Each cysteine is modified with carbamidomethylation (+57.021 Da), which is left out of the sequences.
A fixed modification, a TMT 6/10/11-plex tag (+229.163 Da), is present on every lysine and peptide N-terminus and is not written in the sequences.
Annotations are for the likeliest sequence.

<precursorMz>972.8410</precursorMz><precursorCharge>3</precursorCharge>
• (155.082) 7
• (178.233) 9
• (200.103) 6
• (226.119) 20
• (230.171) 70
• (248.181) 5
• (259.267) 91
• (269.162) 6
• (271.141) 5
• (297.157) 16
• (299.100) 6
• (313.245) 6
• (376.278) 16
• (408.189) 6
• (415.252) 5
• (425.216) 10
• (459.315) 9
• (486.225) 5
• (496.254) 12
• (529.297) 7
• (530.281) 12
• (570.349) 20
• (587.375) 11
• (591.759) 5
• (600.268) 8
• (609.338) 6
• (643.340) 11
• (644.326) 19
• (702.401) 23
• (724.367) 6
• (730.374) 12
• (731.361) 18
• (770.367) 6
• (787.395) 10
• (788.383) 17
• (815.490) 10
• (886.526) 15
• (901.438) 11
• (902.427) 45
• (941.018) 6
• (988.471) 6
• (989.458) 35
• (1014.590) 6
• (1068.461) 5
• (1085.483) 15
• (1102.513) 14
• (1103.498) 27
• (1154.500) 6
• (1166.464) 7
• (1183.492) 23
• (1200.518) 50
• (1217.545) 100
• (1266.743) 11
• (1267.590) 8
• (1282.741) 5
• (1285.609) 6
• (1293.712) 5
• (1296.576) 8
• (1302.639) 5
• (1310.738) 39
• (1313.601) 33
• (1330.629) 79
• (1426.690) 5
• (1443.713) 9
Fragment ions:
- 376.278: y1
- 415.252: b2
- 529.297: b3
- 644.326: b4
- 731.361: b5
- 788.383: b6
- 902.427: b7
- 989.458: b8
- 1103.498: b9
- 1217.545: b10
- 1330.629: b11
- 1443.713: b12
- 459.315: y2-64
- 587.375: y3-64
- 702.401: y4-64
- 815.490: y5-64
- 886.526: y6-64
- 1014.590: y7-64
- 1310.738: y11-64
- 770.367: b6-18
- 1085.483: b9-18
- 1200.518: b10-17
- 1313.601: b11-17
- 1426.690: b12-17
- 1302.639: a11
- 155.082: int PG
- 200.103: int AQ
- 226.119: int PGA
- 271.141: int AAQ
- 297.157: int PGAA
- 425.216: int PGAAQ
- 496.254: int PGAAQA
- 230.171: tag ion
ID: ANNN(+0.98)SGNSNNLLVPGAAQAIDQM(+15.99)K - tentative, 45%; else ANN(+0.98)NSGNSNNLLVPGAAQAIDQM(+15.99)K - tentative, 40%; else ANNNSGN(+0.98)SNNLLVPGAAQAIDQM(+15.99)K - speculative, 5%
Protein: Small, acid-soluble spore protein A (sspA, P04831) | Position in protein: 2-25 | Taxon: Bacillus subtilis

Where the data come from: Sample from Bacillus subtilis PY79. Experimental condition: strain: PY79; material: mature spores; extract: high pH reversed-phase peptide fraction; fraction: 4. Digestion of the proteins employed trypsin. Acquisition was done on Orbitrap Fusion.